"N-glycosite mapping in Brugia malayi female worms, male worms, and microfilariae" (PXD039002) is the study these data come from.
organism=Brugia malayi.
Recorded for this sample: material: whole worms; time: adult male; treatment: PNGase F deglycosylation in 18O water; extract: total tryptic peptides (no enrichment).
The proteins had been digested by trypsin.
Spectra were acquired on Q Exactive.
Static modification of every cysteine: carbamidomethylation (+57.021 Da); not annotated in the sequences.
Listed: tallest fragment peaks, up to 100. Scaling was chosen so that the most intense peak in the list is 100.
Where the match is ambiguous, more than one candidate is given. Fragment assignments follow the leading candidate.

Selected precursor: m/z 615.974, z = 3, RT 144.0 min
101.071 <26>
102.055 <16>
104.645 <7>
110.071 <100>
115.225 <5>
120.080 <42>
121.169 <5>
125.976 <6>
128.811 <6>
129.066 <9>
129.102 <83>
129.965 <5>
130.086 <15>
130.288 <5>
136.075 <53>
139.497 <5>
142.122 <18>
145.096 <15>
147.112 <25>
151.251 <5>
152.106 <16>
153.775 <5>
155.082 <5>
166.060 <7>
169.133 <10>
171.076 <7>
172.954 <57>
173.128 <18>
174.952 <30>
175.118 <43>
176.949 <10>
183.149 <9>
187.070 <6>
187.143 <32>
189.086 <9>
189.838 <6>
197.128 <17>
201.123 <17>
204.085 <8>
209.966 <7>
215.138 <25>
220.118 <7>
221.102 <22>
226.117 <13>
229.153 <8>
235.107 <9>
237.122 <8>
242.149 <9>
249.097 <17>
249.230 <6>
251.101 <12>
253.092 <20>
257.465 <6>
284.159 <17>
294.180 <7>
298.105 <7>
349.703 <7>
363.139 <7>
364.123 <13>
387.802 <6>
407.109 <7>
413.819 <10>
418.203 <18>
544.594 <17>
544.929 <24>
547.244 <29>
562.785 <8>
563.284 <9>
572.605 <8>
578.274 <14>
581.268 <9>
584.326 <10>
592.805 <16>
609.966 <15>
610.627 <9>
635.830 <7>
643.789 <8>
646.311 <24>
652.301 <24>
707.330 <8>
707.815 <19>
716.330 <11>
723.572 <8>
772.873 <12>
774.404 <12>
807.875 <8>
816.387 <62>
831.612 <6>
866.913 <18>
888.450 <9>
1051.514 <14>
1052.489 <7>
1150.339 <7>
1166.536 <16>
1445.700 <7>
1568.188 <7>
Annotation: H immonium = 110.071; y13++ = 816.387; Y immonium = 136.075; y1+ = 175.118; a2+ = 187.143; y4+ = 547.244; Q immonium = 101.071; b2+ = 215.138; y5+ = 646.311; y10++ = 652.301; y13+++ isotope = 544.929; y11-NH3++ = 707.815; y14++ = 866.913; y3+ = 418.203; b2-H2O+ = 197.128; y13+++ = 544.594; b3-H2O+ = 284.159; y9+ = 1166.536; E immonium = 102.055; p-H2O+++ = 609.966; y14+++ = 578.274; y8+ = 1051.514; y12++ = 772.873; y6+ = 774.404; y11++ = 716.330; y7+ = 888.450; y13-NH3++ = 807.875; y11-H2O++ = 707.330; y10-NH3++ = 643.789
Peptide candidates: {"LTSLQHDYNKVENER": "almost certain, 99%"}
Modifications: none
Formula: C78H124N24O28
Calculated monoisotopic mass: 1844.9017 Da
Intensity explained: 46%
Backbone bonds with an ion: 13 of 14
Precursor neutral mass: 1844.900 Da
Stretches of unproven order: N13-E14